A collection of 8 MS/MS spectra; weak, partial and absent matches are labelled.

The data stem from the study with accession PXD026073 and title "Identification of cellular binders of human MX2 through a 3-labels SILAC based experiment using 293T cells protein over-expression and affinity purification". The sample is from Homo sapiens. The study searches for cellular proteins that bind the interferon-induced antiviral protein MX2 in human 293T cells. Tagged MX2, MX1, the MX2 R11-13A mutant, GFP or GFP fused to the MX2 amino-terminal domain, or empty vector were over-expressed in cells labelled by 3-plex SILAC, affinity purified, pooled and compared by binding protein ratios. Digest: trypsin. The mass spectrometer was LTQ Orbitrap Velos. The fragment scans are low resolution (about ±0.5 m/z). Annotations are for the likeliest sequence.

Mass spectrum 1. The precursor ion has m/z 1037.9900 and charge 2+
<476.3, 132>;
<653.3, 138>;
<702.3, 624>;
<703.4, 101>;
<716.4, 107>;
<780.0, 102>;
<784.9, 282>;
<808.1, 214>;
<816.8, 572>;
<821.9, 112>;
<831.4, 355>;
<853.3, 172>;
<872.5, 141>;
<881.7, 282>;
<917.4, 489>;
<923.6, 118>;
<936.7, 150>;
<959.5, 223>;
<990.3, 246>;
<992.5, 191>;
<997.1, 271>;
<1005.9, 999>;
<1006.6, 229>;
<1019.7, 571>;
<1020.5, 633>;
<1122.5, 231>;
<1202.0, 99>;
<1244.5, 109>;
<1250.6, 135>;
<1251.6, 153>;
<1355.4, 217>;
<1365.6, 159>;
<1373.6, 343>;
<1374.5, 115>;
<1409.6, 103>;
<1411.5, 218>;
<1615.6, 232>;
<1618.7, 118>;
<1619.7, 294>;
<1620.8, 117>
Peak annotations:
y4 476.3
y6 702.3
y7 831.4
y8 959.5
y9 1122.5
y10 1251.6
y11 1411.5
y12++ 780.0
y13 1615.6
y15++ 917.4
b10 1244.5
b11 1373.6
y6 M+1 703.4
b11 M+1 1374.5
Peptide call: LQAFGFC[Carbamidomethyl]EYKEPESTLR
Posterior probability: 90%

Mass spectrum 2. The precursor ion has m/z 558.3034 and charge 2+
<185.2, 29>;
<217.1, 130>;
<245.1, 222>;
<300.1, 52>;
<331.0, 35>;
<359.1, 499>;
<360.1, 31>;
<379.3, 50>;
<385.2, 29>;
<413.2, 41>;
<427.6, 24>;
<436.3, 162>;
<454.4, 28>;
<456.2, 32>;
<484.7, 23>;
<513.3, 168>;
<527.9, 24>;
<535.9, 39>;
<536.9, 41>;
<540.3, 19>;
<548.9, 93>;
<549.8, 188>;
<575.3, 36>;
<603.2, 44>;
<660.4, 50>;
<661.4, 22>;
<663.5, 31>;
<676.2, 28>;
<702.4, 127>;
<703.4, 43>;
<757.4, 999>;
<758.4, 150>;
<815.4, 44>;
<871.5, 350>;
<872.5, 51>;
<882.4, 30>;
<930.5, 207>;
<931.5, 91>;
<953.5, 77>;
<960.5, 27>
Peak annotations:
y5 513.3
y6 660.4
y7 757.4
y7++ 379.3
y8 871.5
y8++ 436.3
b2 245.1
b3 359.1
b4 456.2
b5 603.2
a2 217.1
a5 575.3
b3 M+1 360.1
y6 M+1 661.4
y7 M+1 758.4
y8 M+1 872.5
Peptide call: [Delta:H(2)C(2)]-FANPFPAAVR
Posterior probability: 35%

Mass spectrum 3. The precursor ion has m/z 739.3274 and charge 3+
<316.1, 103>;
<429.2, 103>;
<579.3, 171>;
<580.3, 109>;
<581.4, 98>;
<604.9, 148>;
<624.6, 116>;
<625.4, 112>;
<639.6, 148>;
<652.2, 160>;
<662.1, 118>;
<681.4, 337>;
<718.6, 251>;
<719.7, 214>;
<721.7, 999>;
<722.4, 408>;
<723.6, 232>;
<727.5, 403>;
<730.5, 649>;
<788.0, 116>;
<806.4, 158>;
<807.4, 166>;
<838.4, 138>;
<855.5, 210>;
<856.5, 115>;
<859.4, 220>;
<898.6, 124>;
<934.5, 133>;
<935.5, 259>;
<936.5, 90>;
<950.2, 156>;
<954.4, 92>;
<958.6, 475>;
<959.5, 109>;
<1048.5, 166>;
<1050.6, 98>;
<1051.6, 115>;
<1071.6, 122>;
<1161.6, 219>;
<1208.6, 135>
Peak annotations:
y6 652.2
y12++ 681.4
y13++ 730.5
y14++ 788.0
y17++ 958.6
b8 855.5
b9 954.4
b13++ 718.6
b8-NH3 838.4
Peptide call: LGEDNINVVEGNEQFISASK and an iron(III) ion in place of three protons (+52.911 Da), position not fixed by the fragments
Posterior probability: 40%

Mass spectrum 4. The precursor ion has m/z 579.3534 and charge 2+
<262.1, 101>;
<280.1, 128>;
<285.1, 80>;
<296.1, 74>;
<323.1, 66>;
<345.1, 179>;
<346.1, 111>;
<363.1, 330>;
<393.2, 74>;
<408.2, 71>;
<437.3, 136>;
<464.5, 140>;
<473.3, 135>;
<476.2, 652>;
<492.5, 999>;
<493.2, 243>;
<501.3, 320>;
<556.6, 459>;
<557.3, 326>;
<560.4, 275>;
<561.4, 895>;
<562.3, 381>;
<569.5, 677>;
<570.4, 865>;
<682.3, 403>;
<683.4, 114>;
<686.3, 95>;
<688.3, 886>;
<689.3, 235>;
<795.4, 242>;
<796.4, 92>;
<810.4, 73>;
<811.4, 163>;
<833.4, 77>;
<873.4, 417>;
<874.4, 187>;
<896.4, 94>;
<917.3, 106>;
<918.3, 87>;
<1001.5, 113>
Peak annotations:
y2 262.1
y3 363.1
y4 476.2
y6 688.3
y7 873.4
y7++ 437.3
y8 1001.5
y8++ 501.3
b3 285.1
b6 682.3
b7 795.4
b8 896.4
y3-H2O or y6++ 345.1
p-H2O++ 570.4
b6 M+1 683.4
y6 M+1 689.3
b7 M+1 796.4
y7 M+1 874.4
Peptide call: GVQK[Carbamidomethyl]LVLTSR
Posterior probability: 90%

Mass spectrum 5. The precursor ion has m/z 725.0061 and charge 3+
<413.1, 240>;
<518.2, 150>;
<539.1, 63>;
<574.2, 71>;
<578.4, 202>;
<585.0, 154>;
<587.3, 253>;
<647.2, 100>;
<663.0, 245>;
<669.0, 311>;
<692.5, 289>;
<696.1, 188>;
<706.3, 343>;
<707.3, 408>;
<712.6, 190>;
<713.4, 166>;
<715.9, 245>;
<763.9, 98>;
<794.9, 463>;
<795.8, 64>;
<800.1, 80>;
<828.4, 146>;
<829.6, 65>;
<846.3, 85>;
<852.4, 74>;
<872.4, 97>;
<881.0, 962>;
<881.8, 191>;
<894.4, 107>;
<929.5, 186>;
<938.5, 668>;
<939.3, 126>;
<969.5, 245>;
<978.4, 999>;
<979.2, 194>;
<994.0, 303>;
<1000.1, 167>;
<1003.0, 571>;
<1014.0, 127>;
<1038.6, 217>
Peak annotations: nothing assigned
Peptide call: none found

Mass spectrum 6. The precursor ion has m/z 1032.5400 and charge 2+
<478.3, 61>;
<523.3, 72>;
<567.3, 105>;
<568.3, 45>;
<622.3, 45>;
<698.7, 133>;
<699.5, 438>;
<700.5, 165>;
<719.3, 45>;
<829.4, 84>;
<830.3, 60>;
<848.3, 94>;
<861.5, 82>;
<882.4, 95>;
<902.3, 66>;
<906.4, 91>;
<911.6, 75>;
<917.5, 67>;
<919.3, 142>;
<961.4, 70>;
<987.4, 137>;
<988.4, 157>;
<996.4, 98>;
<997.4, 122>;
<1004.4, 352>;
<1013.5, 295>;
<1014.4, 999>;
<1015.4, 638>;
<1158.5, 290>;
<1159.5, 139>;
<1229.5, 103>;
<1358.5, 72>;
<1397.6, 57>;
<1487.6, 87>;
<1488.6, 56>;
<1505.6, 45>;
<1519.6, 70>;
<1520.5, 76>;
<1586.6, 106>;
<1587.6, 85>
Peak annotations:
y7 861.5
y10 1158.5
y11 1229.5
y12 1358.5
y13 1487.6
y14 1586.6
y16++ 911.6
b4 478.3
b8 906.4
y16-H2O++ 902.3
y10 M+1 1159.5
y13 M+1 1488.6
y14 M+1 1587.6
Peptide call: NQK[Label:13C(6)15N(2)]VVEEAPSIFLDAETR[Label:13C(6)15N(4)]
Posterior probability: 90%

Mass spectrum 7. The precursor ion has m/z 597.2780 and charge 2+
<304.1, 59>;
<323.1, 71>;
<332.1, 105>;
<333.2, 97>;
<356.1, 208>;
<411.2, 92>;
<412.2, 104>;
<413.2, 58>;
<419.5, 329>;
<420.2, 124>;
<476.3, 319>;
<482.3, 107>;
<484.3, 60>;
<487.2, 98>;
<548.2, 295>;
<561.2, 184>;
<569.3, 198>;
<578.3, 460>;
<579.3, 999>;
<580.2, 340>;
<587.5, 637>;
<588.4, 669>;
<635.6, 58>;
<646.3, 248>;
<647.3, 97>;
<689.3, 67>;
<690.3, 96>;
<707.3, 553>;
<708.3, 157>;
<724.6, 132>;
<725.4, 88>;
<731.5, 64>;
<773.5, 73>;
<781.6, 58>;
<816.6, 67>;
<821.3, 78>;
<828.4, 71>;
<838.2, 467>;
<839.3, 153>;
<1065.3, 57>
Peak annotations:
y6 707.3
y7 838.2
y7++ 420.2
y8++ 476.3
b3 356.1
b4 487.2
y6-H2O 689.3
y6-NH3 690.3
y7-NH3 821.3
p-H2O++ 588.4
y6 M+1 708.3
y7 M+1 839.3
Peptide call: C[Pyro-carbamidomethyl]VIMC[Carbamidomethyl]QGSKK
Posterior probability: 75%

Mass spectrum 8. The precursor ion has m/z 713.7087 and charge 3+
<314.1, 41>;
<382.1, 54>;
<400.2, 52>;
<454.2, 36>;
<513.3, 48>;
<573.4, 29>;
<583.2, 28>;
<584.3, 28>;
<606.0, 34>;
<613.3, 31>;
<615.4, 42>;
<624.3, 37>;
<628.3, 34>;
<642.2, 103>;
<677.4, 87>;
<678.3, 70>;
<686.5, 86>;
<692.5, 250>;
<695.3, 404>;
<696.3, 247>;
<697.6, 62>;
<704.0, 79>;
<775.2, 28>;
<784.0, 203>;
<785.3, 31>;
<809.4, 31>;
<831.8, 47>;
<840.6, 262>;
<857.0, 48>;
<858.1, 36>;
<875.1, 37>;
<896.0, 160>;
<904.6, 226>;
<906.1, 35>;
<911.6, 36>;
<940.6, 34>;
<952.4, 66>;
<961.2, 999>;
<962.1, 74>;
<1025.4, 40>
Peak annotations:
y6 809.4
y8 1025.4
y8++ 513.3
y9++ 606.0
y12++ 784.0
y13++ 840.6
y14++ 904.6
y15++ 961.2
b5 573.4
b6 686.5
b10++ 615.4
b15++ 940.6
b3-H2O 314.1
Peptide call: AM[Oxidation]LQLLQDK[Carbamidomethyl]DTYSWLLK
Posterior probability: 60%
Close rivals: AM[Oxidation]LQLLQD[Carbamidomethyl]KDTYSWLLK [10%]; AM[Oxidation]LQLLQDKD[Carbamidomethyl]TYSWLLK [5%]